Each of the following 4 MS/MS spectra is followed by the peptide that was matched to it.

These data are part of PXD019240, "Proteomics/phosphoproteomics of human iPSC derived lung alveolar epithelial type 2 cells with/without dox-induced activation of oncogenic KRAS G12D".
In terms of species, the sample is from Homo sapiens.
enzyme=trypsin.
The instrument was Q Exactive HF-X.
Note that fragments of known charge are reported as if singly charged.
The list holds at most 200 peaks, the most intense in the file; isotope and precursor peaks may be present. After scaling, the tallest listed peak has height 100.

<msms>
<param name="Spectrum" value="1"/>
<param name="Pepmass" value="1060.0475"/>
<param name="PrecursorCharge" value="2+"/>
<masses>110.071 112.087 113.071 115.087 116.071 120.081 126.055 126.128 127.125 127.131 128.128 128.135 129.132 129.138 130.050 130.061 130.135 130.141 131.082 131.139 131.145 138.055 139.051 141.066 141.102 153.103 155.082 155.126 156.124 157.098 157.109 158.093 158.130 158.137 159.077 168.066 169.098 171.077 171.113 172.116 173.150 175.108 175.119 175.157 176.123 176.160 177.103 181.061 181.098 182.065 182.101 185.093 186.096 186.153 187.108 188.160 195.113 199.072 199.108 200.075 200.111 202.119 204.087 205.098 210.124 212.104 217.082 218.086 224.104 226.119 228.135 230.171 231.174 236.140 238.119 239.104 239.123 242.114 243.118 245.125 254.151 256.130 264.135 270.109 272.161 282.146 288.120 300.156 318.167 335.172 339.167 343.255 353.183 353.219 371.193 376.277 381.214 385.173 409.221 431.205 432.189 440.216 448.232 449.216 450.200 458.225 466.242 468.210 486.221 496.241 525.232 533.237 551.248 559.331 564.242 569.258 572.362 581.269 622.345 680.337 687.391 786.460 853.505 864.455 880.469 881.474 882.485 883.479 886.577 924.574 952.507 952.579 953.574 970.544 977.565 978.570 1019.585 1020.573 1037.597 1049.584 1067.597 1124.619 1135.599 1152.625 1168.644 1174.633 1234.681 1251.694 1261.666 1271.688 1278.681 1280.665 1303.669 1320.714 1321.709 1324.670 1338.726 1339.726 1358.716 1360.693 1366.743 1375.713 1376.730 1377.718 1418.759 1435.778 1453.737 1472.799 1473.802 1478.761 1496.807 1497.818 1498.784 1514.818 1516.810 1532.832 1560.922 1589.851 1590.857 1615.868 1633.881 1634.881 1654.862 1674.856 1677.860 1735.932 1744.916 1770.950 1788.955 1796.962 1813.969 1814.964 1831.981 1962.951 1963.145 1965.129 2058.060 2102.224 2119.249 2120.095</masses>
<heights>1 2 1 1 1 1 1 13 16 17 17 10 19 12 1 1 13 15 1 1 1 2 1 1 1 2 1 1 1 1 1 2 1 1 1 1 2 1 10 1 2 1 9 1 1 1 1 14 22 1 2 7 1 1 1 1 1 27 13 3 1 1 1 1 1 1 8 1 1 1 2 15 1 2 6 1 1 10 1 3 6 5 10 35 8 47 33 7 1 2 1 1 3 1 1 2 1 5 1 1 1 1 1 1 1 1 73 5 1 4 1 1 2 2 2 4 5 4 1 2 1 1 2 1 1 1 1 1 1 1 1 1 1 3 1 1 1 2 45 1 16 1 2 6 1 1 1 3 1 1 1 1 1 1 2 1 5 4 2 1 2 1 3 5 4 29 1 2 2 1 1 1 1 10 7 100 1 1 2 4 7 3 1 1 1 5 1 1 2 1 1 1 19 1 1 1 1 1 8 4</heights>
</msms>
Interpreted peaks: 1532.832 -> y12+, 466.242 -> y4+, 282.146 -> internal PPS, 1037.597 -> y7+, 270.109 -> b3-H2O+, 288.120 -> b3+, 1435.778 -> y11+, 199.072 -> b2-H2O+, 181.098 -> internal PT-H2O, 129.132 -> reporter ion, 1831.981 -> y15+, 127.131 -> reporter ion, 128.128 -> reporter ion, 127.125 -> reporter ion, 130.141 -> reporter ion, 230.171 -> cleaved tag, 126.128 -> reporter ion, 130.135 -> reporter ion, 199.108 -> internal PT, 129.138 -> reporter ion, 171.113 -> internal PT-CO, 1514.818 -> y12-H2O+, 264.135 -> internal PPS-H2O, 128.135 -> reporter ion, 175.119 -> y1+, 217.082 -> b2+, 300.156 -> internal PTT, 185.093 -> internal PS, 1633.881 -> y13+, 1152.625 -> y8+, 238.119 -> internal SAP-H2O, 256.130 -> internal SAP, 1338.726 -> y10+, 468.210 -> b5-H2O+, 385.173 -> b4+, 572.362 -> internal VDK[TMT6plex], 581.269 -> y5+, 1418.759 -> y11-NH3+, 569.258 -> b6-H2O+, 1615.868 -> y13-H2O+, 1339.726 -> y10+ isotope, 496.241 -> internal PPSVD, 245.125 -> y2-NH3+, 1634.881 -> y13+ isotope, 1251.694 -> y9+, 200.075 -> b2-H2O+ isotope, 853.505 -> internal PPSVDK[TMT6plex], 680.337 -> y6+, 1020.573 -> y7-NH3+, 182.101 -> internal PT-H2O isotope, 1135.599 -> y8-NH3+, 1321.709 -> y10-NH3+, 112.087 -> immonium R-NH3, 158.093 -> y1-NH3+, 169.098 -> internal AP, 564.242 -> y5-NH3+, 231.174 -> cleaved tag isotope, 200.111 -> internal PT isotope, 448.232 -> y4-H2O+, 131.082 -> internal SA-CO, 449.216 -> y4-NH3+, 1813.969 -> y15-H2O+, 486.221 -> b5+, 381.214 -> internal PPSV, 1814.964 -> y15-H2O+ isotope, 1320.714 -> y10-H2O+, 172.116 -> internal PT-CO isotope, 371.193 -> internal APTT, 141.102 -> internal AP-CO, 1019.585 -> y7-H2O+, 687.391 -> internal DK[TMT6plex]VD, 195.113 -> internal PP, 218.086 -> b2+ isotope, 120.081 -> immonium F, 409.221 -> y3+, 458.225 -> a5+, 131.145 -> reporter ion, 131.139 -> reporter ion, 239.123 -> internal SAP-H2O isotope, 159.077 -> internal SA, 176.123 -> y1+ isotope, 177.103 -> internal GF-CO, 186.096 -> internal PS isotope, 141.066 -> internal SA-H2O, 157.109 -> y1-H2O+, 205.098 -> internal GF, 157.098 -> internal PS-CO, 187.108 -> internal SV
Matches:
- [Acetyl]-SSAPTTPPSVDK[TMT6plex]VDGFSR | 99%
Modifications: acetylation on the N-terminus and a TMT 6/10/11-plex tag on K12; Bonds covered: 15 of 17

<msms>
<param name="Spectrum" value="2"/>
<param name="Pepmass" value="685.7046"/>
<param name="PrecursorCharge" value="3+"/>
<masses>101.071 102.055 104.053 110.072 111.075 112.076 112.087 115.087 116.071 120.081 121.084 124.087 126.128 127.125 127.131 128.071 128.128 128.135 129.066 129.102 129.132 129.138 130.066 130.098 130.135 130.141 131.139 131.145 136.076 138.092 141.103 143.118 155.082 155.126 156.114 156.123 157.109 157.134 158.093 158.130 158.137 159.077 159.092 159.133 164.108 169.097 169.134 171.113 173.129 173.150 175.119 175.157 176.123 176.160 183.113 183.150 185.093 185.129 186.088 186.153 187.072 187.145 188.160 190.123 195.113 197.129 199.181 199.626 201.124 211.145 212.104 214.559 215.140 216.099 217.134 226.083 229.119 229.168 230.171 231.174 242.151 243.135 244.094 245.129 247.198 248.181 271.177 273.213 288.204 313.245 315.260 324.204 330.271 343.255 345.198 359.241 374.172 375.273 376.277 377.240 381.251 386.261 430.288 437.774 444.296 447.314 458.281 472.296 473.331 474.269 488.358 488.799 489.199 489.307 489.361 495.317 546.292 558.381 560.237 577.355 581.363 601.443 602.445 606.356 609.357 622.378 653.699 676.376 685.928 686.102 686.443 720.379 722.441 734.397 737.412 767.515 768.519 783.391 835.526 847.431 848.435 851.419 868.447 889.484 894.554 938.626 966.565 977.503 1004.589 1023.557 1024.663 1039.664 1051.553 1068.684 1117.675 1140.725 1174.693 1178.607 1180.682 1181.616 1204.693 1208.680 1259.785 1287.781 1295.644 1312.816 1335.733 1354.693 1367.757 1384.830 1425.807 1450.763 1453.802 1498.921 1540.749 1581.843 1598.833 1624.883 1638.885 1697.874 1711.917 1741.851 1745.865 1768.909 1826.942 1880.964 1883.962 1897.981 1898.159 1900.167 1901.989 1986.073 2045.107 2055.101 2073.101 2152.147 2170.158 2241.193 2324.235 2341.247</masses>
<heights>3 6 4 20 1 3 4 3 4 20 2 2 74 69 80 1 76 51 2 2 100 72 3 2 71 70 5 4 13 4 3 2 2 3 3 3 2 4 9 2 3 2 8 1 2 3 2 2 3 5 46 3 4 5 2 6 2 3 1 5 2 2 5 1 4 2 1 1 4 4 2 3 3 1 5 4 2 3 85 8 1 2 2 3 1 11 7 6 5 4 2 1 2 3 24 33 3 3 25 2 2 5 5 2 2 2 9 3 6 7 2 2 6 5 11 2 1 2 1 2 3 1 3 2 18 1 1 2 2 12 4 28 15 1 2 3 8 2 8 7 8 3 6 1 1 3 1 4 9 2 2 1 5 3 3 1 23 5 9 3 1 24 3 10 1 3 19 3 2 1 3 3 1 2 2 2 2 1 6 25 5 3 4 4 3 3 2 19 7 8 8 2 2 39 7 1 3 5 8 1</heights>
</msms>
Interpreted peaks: 129.132 -> reporter ion, 230.171 -> cleaved tag, 127.131 -> reporter ion, 128.128 -> reporter ion, 126.128 -> reporter ion, 129.138 -> reporter ion, 130.135 -> reporter ion, 130.141 -> reporter ion, 127.125 -> reporter ion, 128.135 -> reporter ion, 175.119 -> y1+, 2055.101 -> prec+, 359.241 -> y3+, 720.379 -> b4+, 345.198 -> b1+, 1208.680 -> b6+, 120.081 -> immonium F, 1335.733 -> y9+, 458.281 -> b2+, 1180.682 -> a6+, 158.093 -> y1-NH3+, 231.174 -> cleaved tag isotope, 474.269 -> y4+, 271.177 -> y2-NH3+, 847.431 -> y7+, 102.055 -> immonium E, 489.199 -> internal PFED, 131.139 -> reporter ion, 288.204 -> y2+, 430.288 -> a2+, 131.145 -> reporter ion, 104.053 -> immonium M, 112.087 -> immonium R-NH3, 176.123 -> y1+ isotope, 1450.763 -> y10+, 374.172 -> internal PFE, 851.419 -> b5+, 1581.843 -> b9+, 121.084 -> immonium F isotope, 577.355 -> a3+, 157.109 -> y1-H2O+, 560.237 -> internal PFEDA, 1204.693 -> y8+
Matches:
- [TMT6plex]-DLFDMK[TMT6plex]PFEDALR | 99%
Modifications: a TMT 6/10/11-plex tag on the N-terminus and a TMT 6/10/11-plex tag on K6; Bonds covered: 10 of 12

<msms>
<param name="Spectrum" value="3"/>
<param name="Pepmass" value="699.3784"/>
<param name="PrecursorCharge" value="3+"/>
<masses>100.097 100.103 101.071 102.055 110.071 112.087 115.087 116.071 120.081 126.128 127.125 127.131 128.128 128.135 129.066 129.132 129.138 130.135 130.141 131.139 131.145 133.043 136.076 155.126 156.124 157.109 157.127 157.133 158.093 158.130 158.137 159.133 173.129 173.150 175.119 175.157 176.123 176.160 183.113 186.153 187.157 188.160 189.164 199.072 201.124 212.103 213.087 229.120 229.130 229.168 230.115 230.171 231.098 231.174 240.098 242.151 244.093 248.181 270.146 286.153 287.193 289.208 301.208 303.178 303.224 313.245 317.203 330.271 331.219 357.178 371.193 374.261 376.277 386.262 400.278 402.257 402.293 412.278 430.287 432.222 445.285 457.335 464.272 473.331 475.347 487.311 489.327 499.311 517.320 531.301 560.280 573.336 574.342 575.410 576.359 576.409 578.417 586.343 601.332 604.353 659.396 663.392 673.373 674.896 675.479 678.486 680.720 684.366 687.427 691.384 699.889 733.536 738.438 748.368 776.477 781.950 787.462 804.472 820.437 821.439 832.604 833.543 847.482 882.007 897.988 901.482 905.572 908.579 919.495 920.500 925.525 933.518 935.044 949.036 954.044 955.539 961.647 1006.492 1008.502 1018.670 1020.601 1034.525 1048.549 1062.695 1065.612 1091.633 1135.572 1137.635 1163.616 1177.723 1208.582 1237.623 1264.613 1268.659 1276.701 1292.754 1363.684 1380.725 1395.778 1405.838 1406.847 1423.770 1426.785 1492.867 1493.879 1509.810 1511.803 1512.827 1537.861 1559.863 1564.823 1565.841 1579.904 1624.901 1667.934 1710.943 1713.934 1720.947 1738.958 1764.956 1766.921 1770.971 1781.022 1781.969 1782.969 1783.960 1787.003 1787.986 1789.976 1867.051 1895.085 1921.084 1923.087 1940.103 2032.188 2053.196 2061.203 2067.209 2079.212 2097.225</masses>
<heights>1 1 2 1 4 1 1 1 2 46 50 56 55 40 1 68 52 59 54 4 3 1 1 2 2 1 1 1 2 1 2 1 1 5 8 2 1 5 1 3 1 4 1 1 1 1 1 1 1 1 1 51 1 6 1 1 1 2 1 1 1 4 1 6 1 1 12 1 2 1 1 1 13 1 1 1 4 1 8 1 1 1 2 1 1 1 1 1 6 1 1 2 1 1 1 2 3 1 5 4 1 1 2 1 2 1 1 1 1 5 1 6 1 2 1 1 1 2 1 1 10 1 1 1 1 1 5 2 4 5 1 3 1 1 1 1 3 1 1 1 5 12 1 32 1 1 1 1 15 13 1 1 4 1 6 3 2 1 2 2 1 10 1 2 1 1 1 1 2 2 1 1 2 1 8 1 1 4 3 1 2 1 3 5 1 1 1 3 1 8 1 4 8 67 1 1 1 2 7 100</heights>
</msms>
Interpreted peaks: 129.132 -> reporter ion, 130.135 -> reporter ion, 127.131 -> reporter ion, 128.128 -> reporter ion, 130.141 -> reporter ion, 129.138 -> reporter ion, 230.171 -> cleaved tag, 127.125 -> reporter ion, 126.128 -> reporter ion, 128.135 -> reporter ion, 1163.616 -> b6+, 1423.770 -> b8+, 175.119 -> y1+, 1276.701 -> b7+, 231.174 -> cleaved tag isotope, 303.178 -> y3+, 131.139 -> reporter ion, 933.518 -> y8+, 131.145 -> reporter ion, 158.093 -> y1-NH3+, 1395.778 -> a8+, 120.081 -> immonium F, 101.071 -> immonium Q, 331.219 -> b1+, 102.055 -> immonium E, 1565.841 -> y11+, 560.280 -> y5+, 402.257 -> b2+, 1208.582 -> y10+, 112.087 -> immonium R-NH3, 303.224 -> a1+, 531.301 -> b3+, 432.222 -> y4+, 286.153 -> y3-NH3+, 1048.549 -> y9+, 176.123 -> y1+ isotope, 133.043 -> immonium C(cam), 374.261 -> a2+, 229.130 -> y2-NH3+, 820.437 -> y7+, 157.109 -> y1-H2O+
Matches:
- [TMT6plex]-TAEK[TMT6plex]C[Carbamidomethyl]DLFIQEGAR | 90%
Modifications: a TMT 6/10/11-plex tag on the N-terminus, a TMT 6/10/11-plex tag on K4 and carbamidomethylation on C5; Bonds covered: 12 of 13

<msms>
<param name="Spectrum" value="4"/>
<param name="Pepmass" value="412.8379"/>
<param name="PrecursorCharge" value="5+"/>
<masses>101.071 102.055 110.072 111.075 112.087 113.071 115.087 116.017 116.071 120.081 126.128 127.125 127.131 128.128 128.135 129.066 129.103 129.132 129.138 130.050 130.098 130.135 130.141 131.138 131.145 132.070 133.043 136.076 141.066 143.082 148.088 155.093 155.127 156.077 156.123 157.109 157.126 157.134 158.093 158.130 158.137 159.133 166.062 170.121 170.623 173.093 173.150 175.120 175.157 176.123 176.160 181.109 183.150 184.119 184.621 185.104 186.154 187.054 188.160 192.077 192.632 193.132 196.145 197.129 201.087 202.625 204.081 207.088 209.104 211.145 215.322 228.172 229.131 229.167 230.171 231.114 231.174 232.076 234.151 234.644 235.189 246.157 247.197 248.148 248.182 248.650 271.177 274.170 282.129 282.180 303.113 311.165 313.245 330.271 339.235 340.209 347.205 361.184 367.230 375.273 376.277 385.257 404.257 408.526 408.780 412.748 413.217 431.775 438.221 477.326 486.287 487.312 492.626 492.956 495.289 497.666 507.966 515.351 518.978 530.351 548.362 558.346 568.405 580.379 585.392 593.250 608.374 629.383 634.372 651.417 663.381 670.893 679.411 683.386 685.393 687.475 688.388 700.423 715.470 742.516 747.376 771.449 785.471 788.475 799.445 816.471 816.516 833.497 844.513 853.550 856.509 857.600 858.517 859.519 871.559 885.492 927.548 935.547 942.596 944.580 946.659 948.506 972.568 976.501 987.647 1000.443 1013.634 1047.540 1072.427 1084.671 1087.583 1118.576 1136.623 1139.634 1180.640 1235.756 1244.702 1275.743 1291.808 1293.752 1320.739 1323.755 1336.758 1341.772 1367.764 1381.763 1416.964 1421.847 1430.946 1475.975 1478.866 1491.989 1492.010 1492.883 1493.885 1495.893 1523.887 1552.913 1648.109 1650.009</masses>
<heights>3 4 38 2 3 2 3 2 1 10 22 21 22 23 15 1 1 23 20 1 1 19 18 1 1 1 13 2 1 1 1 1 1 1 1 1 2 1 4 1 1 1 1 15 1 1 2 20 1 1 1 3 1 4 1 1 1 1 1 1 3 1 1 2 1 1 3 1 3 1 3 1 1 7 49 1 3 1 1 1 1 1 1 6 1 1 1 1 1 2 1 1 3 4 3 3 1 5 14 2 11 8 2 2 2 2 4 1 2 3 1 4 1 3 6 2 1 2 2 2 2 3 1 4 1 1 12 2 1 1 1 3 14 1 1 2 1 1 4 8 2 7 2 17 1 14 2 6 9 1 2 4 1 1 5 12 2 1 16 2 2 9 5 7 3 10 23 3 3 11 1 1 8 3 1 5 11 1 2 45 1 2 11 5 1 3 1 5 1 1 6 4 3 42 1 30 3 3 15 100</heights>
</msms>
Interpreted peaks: 230.171 -> cleaved tag, 110.072 -> immonium H, 129.132 -> reporter ion, 1013.634 -> y7+, 128.128 -> reporter ion, 126.128 -> reporter ion, 127.131 -> reporter ion, 127.125 -> reporter ion, 129.138 -> reporter ion, 175.120 -> y1+, 130.135 -> reporter ion, 130.141 -> reporter ion, 788.475 -> a5+, 942.596 -> y6+, 128.135 -> reporter ion, 367.230 -> b1+, 679.411 -> b4+, 816.471 -> b5+, 133.043 -> immonium C(cam), 608.374 -> b3+, 1244.702 -> y9+, 1084.671 -> y8+, 948.506 -> a6+, 385.257 -> y3+, 742.516 -> y4+, 976.501 -> b6+, 495.289 -> b2+, 248.148 -> b2++, 871.559 -> y5+, 184.119 -> b1++, 102.055 -> immonium E, 580.379 -> a3+, 158.093 -> y1-NH3+, 339.235 -> a1+, 101.071 -> immonium Q, 340.209 -> b4++, 558.346 -> internal AEK[TMT6plex], 231.174 -> cleaved tag isotope, 1381.763 -> y10+, 1047.540 -> b7+, 112.087 -> immonium R-NH3, 629.383 -> internal AAEK[TMT6plex], 111.075 -> immonium H isotope, 176.123 -> y1+ isotope, 799.445 -> b5-NH3+, 303.113 -> internal C[Carbamidomethyl]AA, 1118.576 -> b8+, 271.177 -> y2-NH3+, 131.138 -> reporter ion, 157.109 -> y1-H2O+, 853.550 -> y5-H2O+, 131.145 -> reporter ion, 651.417 -> a4+, 248.650 -> b2++ isotope, 184.621 -> b1++ isotope, 568.405 -> internal K[TMT6plex]PL
Matches:
- [TMT6plex]-HQLAHC[Carbamidomethyl]AAAEK[TMT6plex]PLR | 99%
Modifications: a TMT 6/10/11-plex tag on the N-terminus, carbamidomethylation on C6 and a TMT 6/10/11-plex tag on K11; Bonds covered: 12 of 13